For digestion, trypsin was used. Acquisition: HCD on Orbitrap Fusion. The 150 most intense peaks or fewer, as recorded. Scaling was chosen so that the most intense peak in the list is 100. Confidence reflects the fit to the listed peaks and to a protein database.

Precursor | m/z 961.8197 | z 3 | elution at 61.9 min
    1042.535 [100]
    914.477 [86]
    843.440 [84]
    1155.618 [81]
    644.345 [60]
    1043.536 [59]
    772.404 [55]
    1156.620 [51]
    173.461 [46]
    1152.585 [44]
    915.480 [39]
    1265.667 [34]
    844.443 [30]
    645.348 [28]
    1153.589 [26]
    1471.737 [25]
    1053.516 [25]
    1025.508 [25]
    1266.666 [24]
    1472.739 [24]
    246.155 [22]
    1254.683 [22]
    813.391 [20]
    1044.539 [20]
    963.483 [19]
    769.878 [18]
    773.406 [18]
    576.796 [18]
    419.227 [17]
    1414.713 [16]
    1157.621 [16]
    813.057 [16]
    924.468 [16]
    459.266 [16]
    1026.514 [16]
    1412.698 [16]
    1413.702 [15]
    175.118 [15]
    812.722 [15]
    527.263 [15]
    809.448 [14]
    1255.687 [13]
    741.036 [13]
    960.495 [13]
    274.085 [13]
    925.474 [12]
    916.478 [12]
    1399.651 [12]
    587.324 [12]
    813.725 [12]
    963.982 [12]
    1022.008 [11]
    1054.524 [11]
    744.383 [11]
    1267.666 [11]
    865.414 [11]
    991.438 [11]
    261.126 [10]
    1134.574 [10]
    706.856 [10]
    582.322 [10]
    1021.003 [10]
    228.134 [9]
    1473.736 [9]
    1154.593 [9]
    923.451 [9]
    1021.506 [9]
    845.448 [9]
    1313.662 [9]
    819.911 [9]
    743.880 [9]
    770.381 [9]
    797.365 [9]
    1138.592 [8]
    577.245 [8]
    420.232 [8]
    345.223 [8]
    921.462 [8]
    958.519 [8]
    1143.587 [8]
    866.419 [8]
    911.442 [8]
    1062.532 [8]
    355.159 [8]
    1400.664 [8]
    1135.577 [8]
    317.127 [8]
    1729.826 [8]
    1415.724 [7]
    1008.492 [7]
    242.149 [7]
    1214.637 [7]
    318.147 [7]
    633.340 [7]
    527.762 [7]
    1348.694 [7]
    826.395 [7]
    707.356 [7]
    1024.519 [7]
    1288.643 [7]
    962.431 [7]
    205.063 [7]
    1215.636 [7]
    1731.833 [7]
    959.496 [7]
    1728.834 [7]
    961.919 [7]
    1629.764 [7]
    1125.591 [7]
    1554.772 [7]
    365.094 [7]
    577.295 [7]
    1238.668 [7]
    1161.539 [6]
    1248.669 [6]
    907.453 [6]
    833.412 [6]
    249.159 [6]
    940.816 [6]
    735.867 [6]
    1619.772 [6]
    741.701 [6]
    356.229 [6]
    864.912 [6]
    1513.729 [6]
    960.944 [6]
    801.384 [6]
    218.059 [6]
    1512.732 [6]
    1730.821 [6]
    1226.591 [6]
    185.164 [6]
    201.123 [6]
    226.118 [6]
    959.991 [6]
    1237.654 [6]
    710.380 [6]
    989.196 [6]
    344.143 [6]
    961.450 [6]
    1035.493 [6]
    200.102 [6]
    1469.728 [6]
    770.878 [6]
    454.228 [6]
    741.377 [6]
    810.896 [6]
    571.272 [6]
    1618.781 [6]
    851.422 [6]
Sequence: AGVKPEQVDEVLM[+15.9949]GC[+57.0215]VIQAAQGQNVAR
Chance of being right: 0.99
PTMs: oxidation on M13 and carbamidomethylation on C15
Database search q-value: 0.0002
Marked peaks:
ion	m/z
y10	1042.535
y9	914.477
y8	843.440
y11	1155.618
y6	644.345
y10 13C	1043.536
y7	772.404
y11 13C	1156.620
b11	1152.585
y9 13C	915.480
b12	1265.667
y8 13C	844.443
y6 13C	645.348
b11 13C	1153.589
y14	1471.737
b10	1053.516
y10-NH3	1025.508
b12 13C	1266.666
y14 13C	1472.739
y2	246.155
y12	1254.683
y10 13C2	1044.539
y7 13C	773.406
b11++	576.796
y13	1414.713
y11 13C2	1157.621
b9	924.468
y4	459.266
y10-NH3 13C	1026.514
b13	1412.698
b13 13C	1413.702
y1	175.118
b10++	527.263
b8	809.448
y12 13C	1255.687
b9 13C	925.474
y9 13C2	916.478
y5	587.324
b19++ 13C2	1022.008
b10 13C	1054.524
b12 13C2	1267.666
b16++ 13C	865.414
LM[+15.9949] internal	261.126
b11-H2O	1134.574
b13++	706.856
b6	582.322
b19++	1021.003
b3	228.134
y14 13C2	1473.736
b11 13C2	1154.593
b19++ 13C	1021.506
y8 13C2	845.448
y11-NH3	1138.592
y3	345.223
b17++	921.462
PEQ internal	355.159
b11-H2O 13C	1135.577
GC[+57.0215]V internal	317.127
b16 13C	1729.826
y13 13C	1415.724
IQ internal	242.149
LM[+15.9949]G internal	318.147
b12++	633.340
b10++ 13C	527.762
b13++ 13C	707.356
M[+15.9949]G internal	205.063
b16 13C3	1731.833
b16	1728.834
b15	1629.764
y15-CH4SO	1554.772
M[+15.9949]GC[+57.0215] internal	365.094
b11++ 13C	577.295
y12-NH3 13C	1238.668
b9-NH3	907.453
y15 13C	1619.772
b4	356.229
b16++	864.912
y15-NH3++	801.384
GC[+57.0215] internal	218.059
b16 13C2	1730.821
y12-NH3	1237.654
b7	710.380
VDE internal	344.143
QA internal	200.102
b14	1469.728
b9-NH3++	454.228
y15	1618.781